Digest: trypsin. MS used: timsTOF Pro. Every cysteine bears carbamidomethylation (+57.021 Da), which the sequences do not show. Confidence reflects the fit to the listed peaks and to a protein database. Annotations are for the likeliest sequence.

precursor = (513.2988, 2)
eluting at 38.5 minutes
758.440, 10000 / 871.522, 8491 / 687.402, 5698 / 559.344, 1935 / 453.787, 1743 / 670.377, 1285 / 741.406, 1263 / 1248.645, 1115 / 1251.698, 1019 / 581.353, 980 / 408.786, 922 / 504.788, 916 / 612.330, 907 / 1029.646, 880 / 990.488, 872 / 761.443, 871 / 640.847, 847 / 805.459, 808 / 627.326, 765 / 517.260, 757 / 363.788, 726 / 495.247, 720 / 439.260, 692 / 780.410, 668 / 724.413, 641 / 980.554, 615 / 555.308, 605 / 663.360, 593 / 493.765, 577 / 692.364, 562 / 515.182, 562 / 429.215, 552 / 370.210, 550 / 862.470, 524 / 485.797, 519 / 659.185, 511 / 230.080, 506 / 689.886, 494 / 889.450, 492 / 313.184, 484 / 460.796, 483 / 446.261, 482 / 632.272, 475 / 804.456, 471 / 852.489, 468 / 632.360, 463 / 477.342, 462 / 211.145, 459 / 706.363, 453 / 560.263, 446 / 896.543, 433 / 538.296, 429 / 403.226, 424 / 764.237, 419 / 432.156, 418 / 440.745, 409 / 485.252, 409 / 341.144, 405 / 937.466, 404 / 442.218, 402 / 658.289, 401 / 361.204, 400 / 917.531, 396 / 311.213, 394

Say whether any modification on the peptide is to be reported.
No, none.

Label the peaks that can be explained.
446.261 is y(4), 559.344 is y(5) +I, 687.402 is y(6) +Q, 758.440 is y(7) +A, 871.522 is y(8) +I, 670.377 is y(6)-NH3, 741.406 is y(7)-NH3, 692.364 is b(7)-NH3, 862.470 is b(9)-NH3, 504.788 is parent-NH3^2+, 211.145 is int PI, 313.184 is int IAQ

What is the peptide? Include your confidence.
GPIAQIEAVK [0.99]